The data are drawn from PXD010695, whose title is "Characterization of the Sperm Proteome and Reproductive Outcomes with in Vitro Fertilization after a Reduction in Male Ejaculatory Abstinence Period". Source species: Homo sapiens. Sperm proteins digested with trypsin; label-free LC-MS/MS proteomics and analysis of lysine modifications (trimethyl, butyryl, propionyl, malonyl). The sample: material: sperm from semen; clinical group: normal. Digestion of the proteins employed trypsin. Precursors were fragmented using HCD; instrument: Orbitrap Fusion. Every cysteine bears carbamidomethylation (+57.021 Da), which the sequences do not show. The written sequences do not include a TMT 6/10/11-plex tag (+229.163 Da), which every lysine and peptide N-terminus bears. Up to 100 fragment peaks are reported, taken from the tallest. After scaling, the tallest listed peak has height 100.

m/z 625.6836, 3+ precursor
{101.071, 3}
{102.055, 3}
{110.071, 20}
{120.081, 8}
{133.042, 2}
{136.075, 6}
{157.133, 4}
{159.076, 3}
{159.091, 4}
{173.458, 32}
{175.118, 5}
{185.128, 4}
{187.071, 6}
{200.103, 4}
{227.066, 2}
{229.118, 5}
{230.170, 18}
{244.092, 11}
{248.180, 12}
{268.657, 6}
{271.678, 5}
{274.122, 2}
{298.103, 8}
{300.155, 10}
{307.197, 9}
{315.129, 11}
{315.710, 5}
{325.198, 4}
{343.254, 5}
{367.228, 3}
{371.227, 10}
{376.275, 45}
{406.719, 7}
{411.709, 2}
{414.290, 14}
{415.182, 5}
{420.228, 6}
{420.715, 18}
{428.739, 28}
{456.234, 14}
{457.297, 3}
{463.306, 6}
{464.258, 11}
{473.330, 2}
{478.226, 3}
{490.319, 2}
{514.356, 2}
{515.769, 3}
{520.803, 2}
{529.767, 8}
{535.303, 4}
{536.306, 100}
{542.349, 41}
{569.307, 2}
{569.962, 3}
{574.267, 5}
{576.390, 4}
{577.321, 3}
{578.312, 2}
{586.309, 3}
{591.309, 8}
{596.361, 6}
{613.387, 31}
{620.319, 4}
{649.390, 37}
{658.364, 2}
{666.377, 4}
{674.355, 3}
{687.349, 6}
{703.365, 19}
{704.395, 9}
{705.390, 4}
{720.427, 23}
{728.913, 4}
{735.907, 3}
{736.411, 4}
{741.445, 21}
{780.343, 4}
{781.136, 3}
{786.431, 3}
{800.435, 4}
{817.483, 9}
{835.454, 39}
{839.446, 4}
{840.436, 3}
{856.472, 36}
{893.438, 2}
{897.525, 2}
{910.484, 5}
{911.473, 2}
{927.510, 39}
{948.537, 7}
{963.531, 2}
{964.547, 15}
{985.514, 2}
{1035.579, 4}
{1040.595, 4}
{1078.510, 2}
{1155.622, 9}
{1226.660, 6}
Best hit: LAQAQDALDALCK
Match probability: 99%
Modifications: only the fixed ones; Elemental formula: C75[13C]8H141N19[15N]2O25S; Error: -2.5 ppm; Matched intensity: 59%; Protein: Tektin-2 (TEKT2, Q9UIF3); Residues: 356-368; Observed mass: 1874.029 Da; Order not shown by the fragments: none
Interpreted peaks:
mz,ion
376.275,y1
536.306,y2
268.657,y2++
649.390,y3
325.198,y3++
720.427,y4
835.454,y5
948.537,y6
343.254,b1
414.290,b2
542.349,b3
613.387,b4
741.445,b5
856.472,b6
927.510,b7
1040.595,b8
1155.622,b9
1226.660,b10
596.361,b4-NH3
839.446,b6-NH3
910.484,b7-NH3
514.356,a3
157.133,int. AL-CO
159.076,int. DA-CO
185.128,int. AL
187.071,int. DA
200.103,int. AQ
229.118,int. LD
244.092,int. QD
274.122,int. LC
300.155,int. DAL
315.129,int. AQD
415.182,int. DALD
101.071,Imm-Q
133.042,Imm-C(cam)
230.170,intact tag